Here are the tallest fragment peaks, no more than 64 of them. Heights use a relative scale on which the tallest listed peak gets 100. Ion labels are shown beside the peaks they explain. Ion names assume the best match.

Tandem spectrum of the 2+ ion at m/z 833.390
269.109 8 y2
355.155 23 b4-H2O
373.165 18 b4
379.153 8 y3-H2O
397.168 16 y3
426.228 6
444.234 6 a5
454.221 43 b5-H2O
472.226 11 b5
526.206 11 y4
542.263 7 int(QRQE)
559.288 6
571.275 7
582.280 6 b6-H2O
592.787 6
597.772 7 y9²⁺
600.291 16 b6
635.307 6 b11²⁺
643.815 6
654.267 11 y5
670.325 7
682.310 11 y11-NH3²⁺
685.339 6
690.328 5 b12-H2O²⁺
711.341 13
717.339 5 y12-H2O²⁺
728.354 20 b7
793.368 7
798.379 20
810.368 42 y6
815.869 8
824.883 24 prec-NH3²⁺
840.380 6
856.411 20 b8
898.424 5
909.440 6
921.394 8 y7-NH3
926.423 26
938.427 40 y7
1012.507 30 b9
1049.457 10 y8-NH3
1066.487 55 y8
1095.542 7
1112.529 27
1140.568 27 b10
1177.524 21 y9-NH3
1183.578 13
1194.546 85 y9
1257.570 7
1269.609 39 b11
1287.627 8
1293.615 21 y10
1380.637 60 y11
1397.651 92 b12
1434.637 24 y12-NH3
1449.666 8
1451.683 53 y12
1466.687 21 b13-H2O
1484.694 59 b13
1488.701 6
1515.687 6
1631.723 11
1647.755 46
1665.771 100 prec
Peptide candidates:
- DVASVQQQRQEQSY - 0.99
PTMs: none; Calculated mass: 1664.7754 Da; Bonds covered: 12 of 13; Protein match: Perilipin-3 (PLIN3, O60664); Protein positions: 222-235; Organism: Homo sapiens; Residues the ladder does not order: D1-V2

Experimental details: The sample derives from Homo sapiens. Conditions of this sample: material: pleural effusion cells; clinical group: epithelioid malignant pleural mesothelioma; extract: HLA class I peptides (W6/32 immunoprecipitation). Proteolytic digestion was not part of the sample preparation. The experiment used Bruker Daltonics timsTOF series as its mass spectrometer.